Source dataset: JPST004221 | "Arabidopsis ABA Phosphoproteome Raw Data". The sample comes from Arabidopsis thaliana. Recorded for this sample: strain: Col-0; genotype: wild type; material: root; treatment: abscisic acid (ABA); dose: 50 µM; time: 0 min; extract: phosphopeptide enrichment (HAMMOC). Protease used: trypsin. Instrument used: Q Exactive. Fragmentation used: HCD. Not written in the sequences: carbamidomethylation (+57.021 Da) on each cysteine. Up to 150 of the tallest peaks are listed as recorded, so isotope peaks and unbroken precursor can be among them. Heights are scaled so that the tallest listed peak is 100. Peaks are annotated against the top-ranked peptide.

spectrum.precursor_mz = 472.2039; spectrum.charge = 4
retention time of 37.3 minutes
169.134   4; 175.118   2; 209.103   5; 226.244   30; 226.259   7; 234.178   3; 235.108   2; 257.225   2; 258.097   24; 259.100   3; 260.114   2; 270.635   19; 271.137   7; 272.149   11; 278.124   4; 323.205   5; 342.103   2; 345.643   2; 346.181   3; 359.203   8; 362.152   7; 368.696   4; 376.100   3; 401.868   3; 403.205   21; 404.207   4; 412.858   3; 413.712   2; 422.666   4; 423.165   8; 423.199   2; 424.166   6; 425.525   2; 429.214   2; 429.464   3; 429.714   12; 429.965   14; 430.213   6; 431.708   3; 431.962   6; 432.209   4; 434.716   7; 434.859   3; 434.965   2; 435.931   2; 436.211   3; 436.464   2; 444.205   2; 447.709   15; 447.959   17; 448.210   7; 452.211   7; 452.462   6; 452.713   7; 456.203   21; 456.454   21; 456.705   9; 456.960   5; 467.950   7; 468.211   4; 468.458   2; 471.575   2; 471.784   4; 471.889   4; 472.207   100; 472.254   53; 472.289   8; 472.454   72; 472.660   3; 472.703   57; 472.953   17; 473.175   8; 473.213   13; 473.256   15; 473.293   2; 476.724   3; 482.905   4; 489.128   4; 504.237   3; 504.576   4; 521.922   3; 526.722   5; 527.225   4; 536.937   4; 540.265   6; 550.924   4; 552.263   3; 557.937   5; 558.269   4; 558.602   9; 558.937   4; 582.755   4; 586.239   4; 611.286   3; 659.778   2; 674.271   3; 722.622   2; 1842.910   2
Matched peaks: 175.118 [y1]; 346.181 [y4]; 403.205 [y5]; 540.265 [y6]; 270.635 [y6++]; 368.696 [y8++]; 504.237 [y14+++]; 209.103 [b2]; 376.100 [b3]; 586.239 [b5]; 362.152 [b6++]; 476.724 [y10-H3PO4++]; 278.124 [b3-H3PO4]; 526.722 [b9-H3PO4++]; 447.709 [precursor-H3PO4++++]; 456.203 [precursor-CH4SO++++]; 467.950 [precursor-NH3++++]; 472.207 [precursor++++]; 271.137 [y6++ isotope]; 404.207 [y5 isotope]; 447.959 [precursor-H3PO4++++ isotope]; 448.210 [precursor-H3PO4++++ 2nd isotope]; 456.454 [precursor-CH4SO++++ isotope]; 456.705 [precursor-CH4SO++++ 2nd isotope]; 456.960 [precursor-CH4SO++++ 3rd isotope]; 472.454 [precursor++++ isotope]; 472.703 [precursor++++ 2nd isotope]; 472.953 [precursor++++ 3rd isotope]; 504.576 [y14+++ isotope]; 527.225 [b9-H3PO4++ isotope]
Peptide matches: {"HAS(+79.97)PIHLM(+15.99)S(+79.97)PVHGGGGR": "99%"}
Mods: phosphorylation on S3, oxidation on M8 and phosphorylation on S9
Molecular formula: C73H118N26O27P2S
Monoisotopic mass: 1884.7856 Da
Precursor mass error: +0.5 ppm
Intensity explained: 53%
Cleavages seen: 9 of 16
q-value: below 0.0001
Precursor neutral mass: 1884.786 Da